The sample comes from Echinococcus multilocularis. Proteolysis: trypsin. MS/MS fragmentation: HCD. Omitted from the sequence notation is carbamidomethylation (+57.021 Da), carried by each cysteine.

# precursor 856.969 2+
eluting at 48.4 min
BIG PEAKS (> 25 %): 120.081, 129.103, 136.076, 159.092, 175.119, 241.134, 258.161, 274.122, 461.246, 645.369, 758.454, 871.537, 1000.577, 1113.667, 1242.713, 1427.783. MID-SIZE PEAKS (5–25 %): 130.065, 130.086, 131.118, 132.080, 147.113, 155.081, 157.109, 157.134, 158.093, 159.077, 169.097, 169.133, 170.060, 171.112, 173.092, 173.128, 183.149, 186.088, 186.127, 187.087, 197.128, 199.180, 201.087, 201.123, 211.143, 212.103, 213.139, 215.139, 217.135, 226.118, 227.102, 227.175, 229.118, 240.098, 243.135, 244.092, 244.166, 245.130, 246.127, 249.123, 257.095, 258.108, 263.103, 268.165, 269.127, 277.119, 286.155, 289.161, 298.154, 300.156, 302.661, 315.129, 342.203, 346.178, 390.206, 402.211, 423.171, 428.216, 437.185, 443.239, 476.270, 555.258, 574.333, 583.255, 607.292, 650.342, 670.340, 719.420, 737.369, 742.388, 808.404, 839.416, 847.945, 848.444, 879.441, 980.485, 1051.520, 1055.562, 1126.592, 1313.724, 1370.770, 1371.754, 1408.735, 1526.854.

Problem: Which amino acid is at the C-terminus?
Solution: Arginine, i.e. R.

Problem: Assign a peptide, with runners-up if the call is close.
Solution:
1. WVGGAEIELIAIATGGR, 99%

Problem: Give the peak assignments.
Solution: 157.109 is y(1)-H2O, 158.093 is y(1)-NH3, 159.092 is W immonium, 175.119 is y(1), 186.088 is int GGA, 240.098 is int GAE-H2O, 258.108 is int GAE, 258.161 is a(2), 286.155 is b(2), 289.161 is y(3), 315.129 is int GGAE, 390.206 is y(4), 443.239 is y(5)-H2O, 461.246 is y(5), 574.333 is y(6), 645.369 is y(7), 758.454 is y(8), 871.537 is y(9), 1000.577 is y(10), 1113.667 is y(11), 1242.713 is y(12), 1313.724 is y(13), 1370.770 is y(14), 1427.783 is y(15), 1526.854 is y(16)